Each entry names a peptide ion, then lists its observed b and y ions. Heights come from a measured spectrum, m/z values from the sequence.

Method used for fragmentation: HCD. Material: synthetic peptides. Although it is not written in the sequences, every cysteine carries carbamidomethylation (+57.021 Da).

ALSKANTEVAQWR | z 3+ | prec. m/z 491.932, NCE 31
mz[175.119]=0.14 [y1]
mz[185.128]=0.19 [b2]
mz[245.132]=0.01 [y3(2+)]
mz[280.651]=0.02 [y4(2+)]
mz[330.185]=0.02 [y5(2+)]
mz[361.198]=0.13 [y2]
mz[408.217]=0.02 [b8(2+)]
mz[489.257]=0.25 [y3]
mz[560.294]=0.86 [y4]
mz[585.336]=0.06 [b6]
mz[601.817]=0.03 [y10(2+)]
mz[645.333]=0.26 [y11(2+)]
mz[659.362]=1.00 [y5]
mz[686.383]=0.09 [b7]
mz[701.875]=0.02 [y12(2+)]
mz[788.405]=0.09 [y6]
mz[815.426]=0.22 [b8]
mz[889.453]=0.05 [y7]
mz[914.494]=0.02 [b9]
mz[1003.496]=0.07 [y8]
mz[1074.533]=0.13 [y9]

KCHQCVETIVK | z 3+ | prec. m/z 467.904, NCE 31
mz[147.113]=1.00 [y1]
mz[213.600]=0.17 [b3(2+)]
mz[246.181]=0.51 [y2]
mz[277.629]=0.27 [b4(2+)]
mz[357.644]=0.30 [b5(2+)]
mz[359.265]=0.04 [y3]
mz[407.178]=0.26 [b6(2+)]
mz[426.192]=0.32 [b3]
mz[460.313]=0.25 [y4]
mz[471.700]=0.36 [b7(2+)]
mz[522.224]=0.94 [b8(2+)]
mz[554.250]=0.08 [b4]
mz[557.290]=0.08 [y9(2+)]
mz[578.766]=0.15 [b9(2+)]
mz[589.356]=0.60 [y5]
mz[628.300]=0.07 [b10(2+)]
mz[637.305]=0.29 [y10(2+)]
mz[688.424]=0.39 [y6]
mz[714.281]=0.07 [b5]
mz[848.455]=0.31 [y7]
mz[1043.440]=0.23 [b8]
mz[1156.524]=0.07 [b9]

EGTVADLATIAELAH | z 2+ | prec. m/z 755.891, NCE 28
mz[156.077]=0.42 [y1]
mz[187.071]=0.11 [b2]
mz[227.114]=0.27 [y2]
mz[288.119]=0.66 [b3]
mz[340.198]=0.26 [y3]
mz[387.187]=0.25 [b4]
mz[458.225]=0.16 [b5]
mz[469.241]=0.27 [y4]
mz[540.278]=0.67 [y5]
mz[573.251]=0.17 [b6]
mz[612.335]=0.01 [y12(2+)]
mz[653.362]=0.32 [y6]
mz[662.859]=0.01 [y13(2+)]
mz[686.336]=0.11 [b7]
mz[754.409]=0.79 [y7]
mz[757.373]=0.08 [b8]
mz[825.446]=0.99 [y8]
mz[858.420]=0.03 [b9]
mz[938.531]=0.41 [y9]
mz[971.504]=0.01 [b10]
mz[1042.542]=0.01 [b11]
mz[1053.557]=0.83 [y10]
mz[1124.595]=1.00 [y11]
mz[1171.584]=0.01 [b12]
mz[1223.663]=0.15 [y12]
mz[1324.711]=0.02 [y13]
mz[1381.732]=0.01 [y14]

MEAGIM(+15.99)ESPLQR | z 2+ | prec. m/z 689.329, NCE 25
mz[175.119]=0.12 [y1]
mz[261.090]=0.52 [b2]
mz[303.178]=0.08 [y2]
mz[332.127]=0.29 [b3]
mz[389.149]=0.24 [b4]
mz[416.262]=0.02 [y3]
mz[438.716]=0.20 [y7(2+)]
mz[495.258]=0.12 [y8(2+)]
mz[502.233]=0.19 [b5]
mz[513.314]=0.51 [y4]
mz[523.769]=0.08 [y9(2+)]
mz[559.287]=1.00 [y10(2+)]
mz[600.346]=0.42 [y5]
mz[623.808]=0.09 [y11(2+)]
mz[649.268]=0.08 [b6]
mz[729.389]=0.44 [y6]
mz[778.311]=0.08 [b7]
mz[865.343]=0.08 [b8]
mz[876.424]=0.93 [y7]
mz[962.396]=0.01 [b9]
mz[989.508]=0.12 [y8]
mz[1046.530]=0.40 [y9]
mz[1075.480]=0.02 [b10]
mz[1117.567]=0.36 [y10]
mz[1203.538]=0.03 [b11]
mz[1246.610]=0.05 [y11]

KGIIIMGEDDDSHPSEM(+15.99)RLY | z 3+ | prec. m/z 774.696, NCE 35
mz[182.081]=0.25 [y1]
mz[186.124]=0.19 [b2]
mz[295.165]=0.06 [y2]
mz[299.208]=0.66 [b3]
mz[412.292]=0.70 [b4]
mz[451.266]=0.10 [y3]
mz[456.218]=0.11 [y7(2+)]
mz[524.748]=0.04 [y8(2+)]
mz[525.376]=0.33 [b5]
mz[568.264]=0.05 [y9(2+)]
mz[594.284]=0.05 [b11(2+)]
mz[598.302]=0.12 [y4]
mz[656.416]=0.14 [b6]
mz[727.344]=0.05 [y5]
mz[798.372]=0.17 [b15(2+)]
mz[814.376]=0.21 [y6]
mz[833.836]=0.10 [y14(2+)]
mz[899.356]=0.19 [y15(2+)]
mz[911.429]=1.00 [y7]
mz[955.898]=0.09 [y16(2+)]
mz[1072.534]=0.07 [b10]
mz[1135.520]=0.07 [y9]
mz[1187.561]=0.17 [b11]
mz[1274.593]=0.10 [b12]

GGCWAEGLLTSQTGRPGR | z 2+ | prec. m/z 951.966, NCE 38
mz[175.119]=0.42 [y1]
mz[275.081]=1.00 [b3]
mz[329.193]=0.65 [y3]
mz[461.160]=0.08 [b4]
mz[532.197]=0.07 [b5]
mz[542.316]=0.09 [y5]
mz[621.849]=0.35 [y12(2+)]
mz[721.889]=0.08 [y14(2+)]
mz[959.502]=0.08 [y9]
mz[1242.691]=0.09 [y12]

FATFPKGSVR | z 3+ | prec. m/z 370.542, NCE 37
mz[175.119]=0.27 [y1]
mz[219.113]=0.05 [b2]
mz[273.672]=0.05 [y5(2+)]
mz[274.187]=0.02 [y2]
mz[320.160]=0.02 [b3]
mz[322.198]=0.31 [y6(2+)]
mz[361.219]=0.03 [y3]
mz[395.732]=0.05 [y7(2+)]
mz[418.241]=0.64 [y4]
mz[546.336]=0.52 [y5]
mz[643.389]=1.00 [y6]
mz[790.457]=0.10 [y7]
mz[891.505]=0.01 [y8]

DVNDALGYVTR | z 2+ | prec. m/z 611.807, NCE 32
mz[175.119]=0.08 [y1]
mz[215.103]=0.22 [b2]
mz[276.167]=0.08 [y2]
mz[329.146]=0.07 [b3]
mz[354.706]=0.01 [y6(2+)]
mz[375.235]=0.11 [y3]
mz[444.173]=0.11 [b4]
mz[515.210]=0.08 [b5]
mz[538.298]=0.12 [y4]
mz[595.320]=1.00 [y5]
mz[628.294]=0.01 [b6]
mz[685.315]=0.01 [b7]
mz[708.404]=0.63 [y6]
mz[779.441]=0.42 [y7]
mz[894.468]=0.29 [y8]
mz[1008.511]=0.50 [y9]

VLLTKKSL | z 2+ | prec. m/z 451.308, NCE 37
mz[132.102]=0.11 [y1]
mz[213.160]=0.81 [b2]
mz[219.134]=0.11 [y2]
mz[288.689]=0.08 [y5(2+)]
mz[326.244]=0.03 [b3]
mz[345.231]=0.25 [y6(2+)]
mz[347.229]=1.00 [y3]
mz[385.760]=0.01 [b7(2+)]
mz[401.773]=0.16 [y7(2+)]
mz[475.324]=0.40 [y4]
mz[555.386]=0.01 [b5]
mz[576.372]=0.55 [y5]
mz[683.481]=0.01 [b6]
mz[689.456]=0.34 [y6]
mz[770.513]=0.01 [b7]
mz[802.540]=0.06 [y7]

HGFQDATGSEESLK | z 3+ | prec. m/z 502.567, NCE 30
mz[147.113]=0.19 [y1]
mz[195.088]=0.12 [b2]
mz[235.611]=0.09 [b4(2+)]
mz[260.197]=0.08 [y2]
mz[293.124]=0.20 [b5(2+)]
mz[328.643]=0.02 [b6(2+)]
mz[342.156]=0.17 [b3]
mz[346.677]=0.01 [y6(2+)]
mz[347.229]=0.15 [y3]
mz[379.167]=0.10 [b7(2+)]
mz[425.711]=0.02 [y8(2+)]
mz[470.215]=0.27 [b4]
mz[476.271]=0.15 [y4]
mz[585.242]=1.00 [b5]
mz[605.314]=0.20 [y5]
mz[656.279]=0.36 [b6]
mz[692.346]=0.29 [y6]
mz[749.368]=0.73 [y7]
mz[757.326]=0.02 [b7]
mz[850.415]=0.49 [y8]
mz[921.452]=0.03 [y9]

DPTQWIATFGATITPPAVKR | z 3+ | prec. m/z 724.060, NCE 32
mz[175.119]=0.14 [y1]
mz[213.087]=0.08 [b2]
mz[285.690]=0.08 [y5(2+)]
mz[314.135]=0.10 [b3]
mz[334.216]=0.40 [y6(2+)]
mz[384.740]=0.11 [y7(2+)]
mz[442.193]=0.14 [b4]
mz[570.372]=0.19 [y5]
mz[628.273]=0.15 [b5]
mz[667.425]=1.00 [y6]
mz[679.893]=0.04 [y13(2+)]
mz[741.357]=0.10 [b6]
mz[768.473]=0.74 [y7]
mz[771.954]=0.08 [y15(2+)]
mz[812.394]=0.13 [b7]
mz[864.993]=0.08 [y16(2+)]
mz[881.557]=0.23 [y8]
mz[913.441]=0.12 [b8]
mz[982.604]=0.16 [y9]
mz[1060.510]=0.08 [b9]
mz[1110.663]=0.15 [y11]
mz[1117.531]=0.06 [b10]
mz[1257.731]=0.05 [y12]
mz[1429.816]=0.06 [y14]

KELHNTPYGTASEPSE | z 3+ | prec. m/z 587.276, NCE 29
mz[148.060]=0.42 [y1]
mz[235.092]=0.30 [y2]
mz[254.648]=0.01 [b4(2+)]
mz[258.145]=0.01 [b2]
mz[311.669]=0.02 [b5(2+)]
mz[332.145]=1.00 [y3]
mz[362.193]=0.06 [b6(2+)]
mz[371.229]=0.03 [b3]
mz[410.719]=0.02 [b7(2+)]
mz[461.188]=0.01 [y4]
mz[492.251]=0.05 [b8(2+)]
mz[508.288]=0.07 [b4]
mz[520.762]=0.06 [b9(2+)]
mz[571.285]=0.14 [b10(2+)]
mz[606.804]=0.21 [b11(2+)]
mz[622.331]=0.04 [b5]
mz[650.320]=0.17 [b12(2+)]
mz[714.841]=0.33 [b13(2+)]
mz[723.378]=0.12 [b6]
mz[763.368]=0.03 [b14(2+)]
mz[806.884]=0.04 [b15(2+)]
mz[820.431]=0.01 [b7]
mz[983.495]=0.04 [b8]
mz[1040.516]=0.02 [b9]
mz[1141.564]=0.02 [b10]
mz[1212.601]=0.03 [b11]
mz[1299.633]=0.01 [b12]
mz[1428.675]=0.01 [b13]

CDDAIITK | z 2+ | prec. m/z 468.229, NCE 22
mz[147.113]=0.41 [y1]
mz[248.160]=1.00 [y2]
mz[276.065]=0.62 [b2]
mz[330.700]=0.01 [y6(2+)]
mz[361.245]=0.83 [y3]
mz[388.213]=0.01 [y7(2+)]
mz[391.092]=0.28 [b3]
mz[462.129]=0.42 [b4]
mz[474.329]=0.35 [y4]
mz[545.366]=0.33 [y5]
mz[575.213]=0.39 [b5]
mz[660.393]=1.00 [y6]
mz[688.297]=0.15 [b6]
mz[775.420]=0.39 [y7]
mz[789.345]=0.06 [b7]